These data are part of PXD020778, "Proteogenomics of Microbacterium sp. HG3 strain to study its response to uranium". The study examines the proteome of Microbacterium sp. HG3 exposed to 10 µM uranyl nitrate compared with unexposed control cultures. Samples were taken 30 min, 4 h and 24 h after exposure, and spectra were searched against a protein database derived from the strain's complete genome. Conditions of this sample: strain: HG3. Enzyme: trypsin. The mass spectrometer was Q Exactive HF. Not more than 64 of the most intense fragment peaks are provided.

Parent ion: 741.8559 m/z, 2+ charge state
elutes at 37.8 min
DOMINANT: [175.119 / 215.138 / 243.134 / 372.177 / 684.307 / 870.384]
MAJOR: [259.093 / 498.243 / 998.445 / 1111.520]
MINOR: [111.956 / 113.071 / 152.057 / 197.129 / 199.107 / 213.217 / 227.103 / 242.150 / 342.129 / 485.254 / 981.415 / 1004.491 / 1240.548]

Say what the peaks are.
mz,ion
175.12,y1 +R
498.24,y4 +AHD
684.31,y6 +AD
870.38,y7 +W
998.45,y8 +Q
1111.52,y9 +I
243.13,b2 +IE
372.18,b3 +E
485.25,b4 +I
981.42,y8-NH3
215.14,a2
242.15,int. IQ
259.09,int. EE

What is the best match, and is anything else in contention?
IEEIQWADAHDR 99%

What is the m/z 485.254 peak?
For m/z 485.254, the assignment is b4: the first 4 residues (IEEI), charge 1+.

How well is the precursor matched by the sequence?
The deviation from the calculated m/z of 741.8522 is +4.9 ppm.

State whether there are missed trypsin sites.
Missed cleavages: none.